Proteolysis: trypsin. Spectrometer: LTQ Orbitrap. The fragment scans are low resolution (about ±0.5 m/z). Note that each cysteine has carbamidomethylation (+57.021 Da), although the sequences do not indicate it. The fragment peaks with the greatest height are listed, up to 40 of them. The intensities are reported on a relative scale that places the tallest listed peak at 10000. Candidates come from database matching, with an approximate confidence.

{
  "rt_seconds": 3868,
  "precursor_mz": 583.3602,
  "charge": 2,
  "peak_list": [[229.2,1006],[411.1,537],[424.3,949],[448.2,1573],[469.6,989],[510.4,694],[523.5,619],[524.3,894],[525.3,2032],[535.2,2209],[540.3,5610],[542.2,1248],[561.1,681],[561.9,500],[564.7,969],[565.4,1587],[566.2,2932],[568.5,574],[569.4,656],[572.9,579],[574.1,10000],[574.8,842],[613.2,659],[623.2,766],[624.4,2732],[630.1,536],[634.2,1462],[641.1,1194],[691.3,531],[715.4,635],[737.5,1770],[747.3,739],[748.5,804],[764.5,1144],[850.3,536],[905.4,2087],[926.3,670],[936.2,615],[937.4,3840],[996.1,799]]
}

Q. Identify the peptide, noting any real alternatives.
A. VESLLVTAISK[Label:13C(6)]
Confidence in the match: 99%
Competing matches: none found

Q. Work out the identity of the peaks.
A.
229.2	b(2)
411.1	b(4)-H2O
424.3	y(4)
469.6	y(9)²⁺
524.3	b(5)-H2O
525.3	y(5)
542.2	b(5)
574.1	p-H2O²⁺
623.2	b(6)-H2O
624.4	y(6)
641.1	b(6)
737.5	y(7)
937.4	y(9)